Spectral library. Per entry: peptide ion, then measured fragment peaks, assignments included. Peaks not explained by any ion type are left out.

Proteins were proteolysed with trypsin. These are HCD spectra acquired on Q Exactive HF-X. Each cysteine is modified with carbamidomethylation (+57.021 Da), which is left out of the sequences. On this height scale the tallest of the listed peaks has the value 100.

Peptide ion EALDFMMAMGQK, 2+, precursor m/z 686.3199
BEGIN PEAKS
102.057	15 "a1"
120.083	39 "immonium F"
129.104	16 "y1-18"
130.088	9 "y1-17"
147.115	25 "y1"
173.095	64 "a2"
183.079	38 "b2-18"
201.090	100 "b2"
229.122	31 "internal-LD"
235.111	13 "internal-DF-28"
258.148	8 "y2-17"
263.107	9 "internal-DF"
275.175	10 "y2"
296.165	32 "b3-18"
300.160	15 "internal-ALD"
314.176	8 "b3"
332.197	71 "y3"
334.129	9 "internal-MMA"
394.147	8 "internal-DFM"
411.193	62 "b4-18"
429.205	12 "b4"
447.227	17 "internal-ALDF"
463.242	49 "y4"
534.278	61 "y5"
558.263	23 "b5-18"
665.320	88 "y6"
689.305	9 "b6-18"
796.359	85 "y7"
943.432	68 "y8"
1058.461	80 "y9"
1171.547	26 "y10"
END PEAKS
How sure: high, 99%